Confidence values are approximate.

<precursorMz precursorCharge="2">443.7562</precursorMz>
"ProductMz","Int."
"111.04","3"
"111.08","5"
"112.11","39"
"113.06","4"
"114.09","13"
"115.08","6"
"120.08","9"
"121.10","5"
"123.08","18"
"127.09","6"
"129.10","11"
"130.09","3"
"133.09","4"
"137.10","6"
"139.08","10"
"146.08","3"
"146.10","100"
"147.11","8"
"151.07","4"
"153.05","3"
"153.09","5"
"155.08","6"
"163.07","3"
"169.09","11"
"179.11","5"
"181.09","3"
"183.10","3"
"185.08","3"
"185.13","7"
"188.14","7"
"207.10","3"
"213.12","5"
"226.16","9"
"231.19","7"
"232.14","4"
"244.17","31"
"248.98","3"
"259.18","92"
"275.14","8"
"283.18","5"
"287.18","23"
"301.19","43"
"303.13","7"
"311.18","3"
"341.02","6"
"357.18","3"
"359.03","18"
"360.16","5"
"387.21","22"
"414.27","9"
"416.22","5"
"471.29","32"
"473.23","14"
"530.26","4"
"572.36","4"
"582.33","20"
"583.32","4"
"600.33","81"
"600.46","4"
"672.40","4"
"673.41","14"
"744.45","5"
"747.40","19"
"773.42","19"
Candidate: (+26.02)-IFEGLGPK [0.75] / anything else [0.25]
Neutral mass: 885.498 Da
Fragment matches: a2 (259.18), y6 (600.33), y3 (301.19), a1 (112.11), y5 (471.29), y2 (244.17), b2 (287.18), y6-H2O (582.33), y7 (747.40), y1-H2O (129.10), y4 (414.27), y2-H2O (226.16), imm. F (120.08), y1 (147.11), int GP (155.08), int GP-CO (127.09), b3 (416.22), y3-H2O (283.18), y1-NH3 (130.09), int EGLG (357.18)

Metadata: Species sampled: Mus musculus. Sample details: strain: Flp-In T-REx 293; material: cells; genotype: TBLR1 knockout; treatment: bait: wild-type TBLR1-mCherry. The peptides come from proteins digested with trypsin. The spectra were recorded with HCD fragmentation.